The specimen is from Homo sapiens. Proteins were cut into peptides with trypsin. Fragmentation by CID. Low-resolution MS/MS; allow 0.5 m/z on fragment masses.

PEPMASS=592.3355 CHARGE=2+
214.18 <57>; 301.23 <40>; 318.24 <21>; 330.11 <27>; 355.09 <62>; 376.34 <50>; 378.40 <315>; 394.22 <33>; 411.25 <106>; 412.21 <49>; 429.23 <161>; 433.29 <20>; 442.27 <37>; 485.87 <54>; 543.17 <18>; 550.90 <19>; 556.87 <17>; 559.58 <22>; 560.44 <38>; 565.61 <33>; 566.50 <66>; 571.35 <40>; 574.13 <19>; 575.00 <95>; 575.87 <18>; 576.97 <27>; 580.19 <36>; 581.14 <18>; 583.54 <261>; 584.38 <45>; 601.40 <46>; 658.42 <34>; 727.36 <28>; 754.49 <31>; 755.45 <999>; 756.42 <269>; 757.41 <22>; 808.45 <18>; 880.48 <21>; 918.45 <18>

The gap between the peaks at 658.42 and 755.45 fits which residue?
The residue mass of proline (P) is 97.05, which matches the gap of 97.03.

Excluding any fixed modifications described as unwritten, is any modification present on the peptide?
Yes - a TMT 6/10/11-plex tag on K9.

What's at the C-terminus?
That is lysine (K).

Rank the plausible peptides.
VNSQPGPQK[TMT6plex] (confidence 99%)

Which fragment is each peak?
214.18,b2
301.23,b3
376.34,y1
378.40,y5(2+)
411.25,b4-H2O
429.23,b4
442.27,y6(2+)
485.87,y7(2+)
583.54,precursor-H2O(2+)
601.40,y3
658.42,y4
755.45,y5
756.42,y5 13C
808.45,b8

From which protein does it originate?
Ubiquitin-associated and SH3 domain-containing protein B (UBASH3B, Q8TF42), residues 375 to 383.

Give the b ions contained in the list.
b2, b3, b4 and b8.

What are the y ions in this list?
y1, y3, y4, y5, y6 and y7.

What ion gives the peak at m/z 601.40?
m/z 601.40 is y3: the last 3 residues (PQK), charge 1+.